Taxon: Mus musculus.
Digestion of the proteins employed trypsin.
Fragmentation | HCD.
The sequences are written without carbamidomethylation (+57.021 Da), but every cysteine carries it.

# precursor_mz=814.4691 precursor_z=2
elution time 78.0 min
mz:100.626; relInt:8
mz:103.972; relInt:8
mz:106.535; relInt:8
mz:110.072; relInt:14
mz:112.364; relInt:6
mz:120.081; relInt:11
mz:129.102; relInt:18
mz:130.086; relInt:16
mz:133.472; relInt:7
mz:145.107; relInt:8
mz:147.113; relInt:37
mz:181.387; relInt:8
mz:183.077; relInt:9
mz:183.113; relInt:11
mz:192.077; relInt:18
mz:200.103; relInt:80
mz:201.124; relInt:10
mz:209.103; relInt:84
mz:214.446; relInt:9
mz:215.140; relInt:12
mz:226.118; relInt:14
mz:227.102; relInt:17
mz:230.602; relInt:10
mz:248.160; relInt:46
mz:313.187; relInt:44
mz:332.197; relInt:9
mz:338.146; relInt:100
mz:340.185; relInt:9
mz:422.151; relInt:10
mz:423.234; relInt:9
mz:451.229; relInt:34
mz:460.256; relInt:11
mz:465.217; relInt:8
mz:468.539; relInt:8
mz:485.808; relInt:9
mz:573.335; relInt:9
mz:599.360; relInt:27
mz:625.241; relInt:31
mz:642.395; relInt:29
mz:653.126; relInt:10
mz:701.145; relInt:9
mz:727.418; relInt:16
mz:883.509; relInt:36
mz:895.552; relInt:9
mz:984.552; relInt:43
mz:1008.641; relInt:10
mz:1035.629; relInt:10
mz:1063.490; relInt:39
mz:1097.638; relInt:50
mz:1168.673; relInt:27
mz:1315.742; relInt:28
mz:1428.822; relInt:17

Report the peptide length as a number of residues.
Number of residues: 15.

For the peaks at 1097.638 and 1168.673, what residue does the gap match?
The two peaks differ by 71.035; this matches alanine (A), residue mass 71.037.

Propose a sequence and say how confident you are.
AQLFALTGVQPARQK (99%)

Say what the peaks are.
m/z 147.113: y1
m/z 599.360: y5
m/z 727.418: y6
m/z 883.509: y8
m/z 984.552: y9
m/z 1097.638: y10
m/z 1168.673: y11
m/z 1315.742: y12
m/z 1428.822: y13
m/z 200.103: b2
m/z 313.187: b3
m/z 460.256: b4
m/z 129.102: y1-H2O
m/z 130.086: y1-NH3
m/z 183.077: b2-NH3
m/z 215.140: internal LT
m/z 226.118: internal QP
m/z 332.197: internal LFA
m/z 120.081: Imm-F
Likely interfering peptide: AHEILPELVCCSAK (2+, m/z 813.90): b2 209.103, b3 338.146, b4 451.229, y5 625.241, y9 1063.490